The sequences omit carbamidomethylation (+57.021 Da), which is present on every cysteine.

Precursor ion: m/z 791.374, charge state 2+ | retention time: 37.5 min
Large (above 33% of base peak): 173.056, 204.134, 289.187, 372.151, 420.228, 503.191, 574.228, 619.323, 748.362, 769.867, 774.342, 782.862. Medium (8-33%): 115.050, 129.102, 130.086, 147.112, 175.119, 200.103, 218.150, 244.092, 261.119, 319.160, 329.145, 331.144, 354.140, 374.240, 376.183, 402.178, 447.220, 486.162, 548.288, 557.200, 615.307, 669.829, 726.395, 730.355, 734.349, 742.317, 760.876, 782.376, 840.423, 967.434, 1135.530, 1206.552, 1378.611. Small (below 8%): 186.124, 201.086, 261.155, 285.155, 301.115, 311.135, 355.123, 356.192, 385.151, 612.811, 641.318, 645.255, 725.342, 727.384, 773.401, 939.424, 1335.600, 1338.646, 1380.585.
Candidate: [Carbamyl]-AEGGGGGGRPGAPAAGDGK
Confidence: secure, 99%
Mods: carbamylation on the N-terminus
Formula: C62H100N24O25
Theoretical neutral mass: 1580.7291 Da
Taxon: Homo sapiens
Measured neutral mass: 1580.733 Da
Order taken from the database: G5-R9, P10-A12, P13-A14
Fragment assignments:
y2 204.134
precursor-NH3^2 782.862
y1-H2O 129.102
b2 244.092
y17^2 669.829
y7 615.307
y18^2 734.349
b17 1378.611
precursor-H2O^2 782.376
y1 147.112
y4 376.183
b12 967.434
y10 840.423
y5 447.220
int AAG 200.103
b1 115.050
b9 742.317
b14 1135.530
y3 319.160
y1-NH3 130.086
b15 1206.552
y16^2 641.318
b3 301.115
y17 1338.646
y18-H2O^2 725.342
y15^2 612.811
y2-H2O 186.124

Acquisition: Source organism: Homo sapiens. Experimental condition: material: cell line; strain: KURAMOCHI. Cleavage enzyme: trypsin. Fragmentation by HCD.